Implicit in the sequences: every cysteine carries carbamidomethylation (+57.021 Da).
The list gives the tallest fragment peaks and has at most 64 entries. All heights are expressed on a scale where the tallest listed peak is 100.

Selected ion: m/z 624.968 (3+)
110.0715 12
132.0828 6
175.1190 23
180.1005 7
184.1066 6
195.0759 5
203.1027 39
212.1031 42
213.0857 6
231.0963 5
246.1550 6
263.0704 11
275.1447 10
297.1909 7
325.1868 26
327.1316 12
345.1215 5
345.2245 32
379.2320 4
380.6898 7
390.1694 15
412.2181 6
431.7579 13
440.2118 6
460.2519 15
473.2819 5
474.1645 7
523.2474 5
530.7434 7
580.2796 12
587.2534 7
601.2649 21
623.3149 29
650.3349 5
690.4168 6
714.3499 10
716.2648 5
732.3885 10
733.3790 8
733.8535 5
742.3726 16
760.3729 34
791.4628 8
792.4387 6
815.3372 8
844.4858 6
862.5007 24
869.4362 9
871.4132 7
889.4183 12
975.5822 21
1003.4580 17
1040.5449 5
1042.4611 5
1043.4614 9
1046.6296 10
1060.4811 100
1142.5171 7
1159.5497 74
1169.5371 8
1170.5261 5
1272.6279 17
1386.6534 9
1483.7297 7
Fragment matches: nothing assigned
Plausible peptides: no reliable match
Observed mass: 1871.882 Da

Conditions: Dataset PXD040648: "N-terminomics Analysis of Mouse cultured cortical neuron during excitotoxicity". Species: Mus musculus. Experimental condition: strain: C57BL/6; material: primary cortical neurons (embryonic, 7 days in vitro); medium: neurobasal medium with B27; extract: N-terminal peptide enrichment (TAILS); fraction: fraction 1. enzyme=trypsin. Peptides were fragmented with HCD and the spectra were recorded on LTQ Orbitrap.